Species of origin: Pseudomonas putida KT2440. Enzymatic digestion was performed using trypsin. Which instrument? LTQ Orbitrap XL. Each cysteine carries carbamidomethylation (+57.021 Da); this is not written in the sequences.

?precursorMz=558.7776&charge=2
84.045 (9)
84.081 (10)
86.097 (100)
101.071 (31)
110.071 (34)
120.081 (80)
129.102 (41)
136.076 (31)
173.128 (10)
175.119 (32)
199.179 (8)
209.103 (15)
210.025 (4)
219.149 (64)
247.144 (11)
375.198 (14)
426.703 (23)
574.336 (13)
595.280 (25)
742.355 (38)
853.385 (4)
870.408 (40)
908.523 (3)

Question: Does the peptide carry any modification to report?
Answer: No modification to report.

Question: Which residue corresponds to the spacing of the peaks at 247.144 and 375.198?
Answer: gap=128.054; residue=glutamine (Q); residue mass=128.059

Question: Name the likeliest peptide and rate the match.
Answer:
1. FVQFGYAER (0.99)

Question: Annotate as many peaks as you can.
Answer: 84.045 -> imm E-H2O, 101.071 -> imm Q, 120.081 -> imm F, 136.076 -> imm Y, 175.119 -> y1, 219.149 -> a2, 247.144 -> b2, 375.198 -> b3, 426.703 -> y7-H2O++, 595.280 -> y5, 742.355 -> b6, 853.385 -> y7-NH3, 870.408 -> y7